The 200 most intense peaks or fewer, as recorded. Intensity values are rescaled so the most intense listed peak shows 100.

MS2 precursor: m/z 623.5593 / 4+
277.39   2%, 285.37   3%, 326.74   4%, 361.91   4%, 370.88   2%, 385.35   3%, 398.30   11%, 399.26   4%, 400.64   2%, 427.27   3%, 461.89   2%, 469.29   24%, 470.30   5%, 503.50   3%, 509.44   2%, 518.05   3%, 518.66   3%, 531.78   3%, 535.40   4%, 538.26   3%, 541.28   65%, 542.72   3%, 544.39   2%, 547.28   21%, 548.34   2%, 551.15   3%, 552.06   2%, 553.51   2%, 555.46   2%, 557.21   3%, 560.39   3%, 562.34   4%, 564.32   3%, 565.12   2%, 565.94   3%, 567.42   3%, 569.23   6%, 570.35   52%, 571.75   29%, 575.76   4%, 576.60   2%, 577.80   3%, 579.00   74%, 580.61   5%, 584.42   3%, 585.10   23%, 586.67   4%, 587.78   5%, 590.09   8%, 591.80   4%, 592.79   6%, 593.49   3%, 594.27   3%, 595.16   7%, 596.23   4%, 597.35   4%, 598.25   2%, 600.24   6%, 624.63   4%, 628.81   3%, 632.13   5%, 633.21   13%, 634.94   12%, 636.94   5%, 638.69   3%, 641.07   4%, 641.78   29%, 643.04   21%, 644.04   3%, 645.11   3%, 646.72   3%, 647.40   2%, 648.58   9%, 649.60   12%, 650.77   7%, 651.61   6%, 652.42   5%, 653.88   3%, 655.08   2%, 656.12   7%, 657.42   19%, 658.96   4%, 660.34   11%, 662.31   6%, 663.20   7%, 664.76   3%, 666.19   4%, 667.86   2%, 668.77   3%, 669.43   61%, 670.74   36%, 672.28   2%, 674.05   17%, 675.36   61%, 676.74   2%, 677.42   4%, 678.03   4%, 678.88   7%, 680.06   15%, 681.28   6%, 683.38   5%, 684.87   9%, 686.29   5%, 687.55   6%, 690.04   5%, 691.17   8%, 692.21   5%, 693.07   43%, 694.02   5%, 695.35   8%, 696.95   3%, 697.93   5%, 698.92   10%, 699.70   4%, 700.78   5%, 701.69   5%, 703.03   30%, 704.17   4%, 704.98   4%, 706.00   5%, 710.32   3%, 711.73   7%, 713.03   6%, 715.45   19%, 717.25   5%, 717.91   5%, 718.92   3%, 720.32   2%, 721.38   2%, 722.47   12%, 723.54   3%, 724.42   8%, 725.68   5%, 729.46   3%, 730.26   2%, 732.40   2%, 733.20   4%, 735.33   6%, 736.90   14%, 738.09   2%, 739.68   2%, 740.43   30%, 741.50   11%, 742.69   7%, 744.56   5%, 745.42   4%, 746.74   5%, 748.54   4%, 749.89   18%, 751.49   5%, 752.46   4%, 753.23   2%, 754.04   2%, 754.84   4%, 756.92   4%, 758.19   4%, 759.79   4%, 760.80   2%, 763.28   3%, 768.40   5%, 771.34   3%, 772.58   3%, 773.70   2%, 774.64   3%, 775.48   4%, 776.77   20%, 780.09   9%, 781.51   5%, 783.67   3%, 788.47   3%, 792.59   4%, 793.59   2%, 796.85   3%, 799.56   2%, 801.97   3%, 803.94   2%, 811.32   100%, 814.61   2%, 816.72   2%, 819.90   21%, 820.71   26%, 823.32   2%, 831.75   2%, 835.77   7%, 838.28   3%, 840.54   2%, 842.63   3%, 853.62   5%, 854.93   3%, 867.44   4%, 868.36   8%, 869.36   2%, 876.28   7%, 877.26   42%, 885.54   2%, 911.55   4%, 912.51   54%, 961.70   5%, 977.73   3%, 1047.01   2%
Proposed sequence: DRC(cam)PPTLHPMAQFSLAVTALEH - 99%
Mods: carbamidomethylation on C3
Monoisotopic mass: 2490.2148 Da
Error: -2.7 ppm
Intensity explained: 23%
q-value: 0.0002
Organism: Schizosaccharomyces pombe
Precursor neutral mass: 2490.208 Da
Order not fixed by the main ion series: D1-Q12, L20-H22
Peak annotations: 398.30 y3 +LEH, 469.29 y4 +A, 570.35 y5 +T, 669.43 y6 +V, 740.43 y7 +A, 703.03 b12(2+), 776.77 b13(2+) +F, 819.90 b14(2+) +S, 547.28 b14(3+), 675.36 b18(3+), 698.92 b19(3+) +A, 722.47 y7-H2O, 634.94 y12-H2O(2+), 399.26 y3 isotope, 470.30 y4 isotope, 723.54 y7-H2O isotope, 741.50 y7 isotope

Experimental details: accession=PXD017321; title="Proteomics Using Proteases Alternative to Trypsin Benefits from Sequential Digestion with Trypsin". The sample was sourced from Schizosaccharomyces pombe OY26. Conditions of this sample: strain: oy26; material: whole cell lysate; extract: in-gel digest with AspN. Digestion of the proteins employed Asp-N. The mass spectrometer used was LTQ Orbitrap Elite, with CID as the fragmentation method. Fragment tolerance: 0.5 m/z.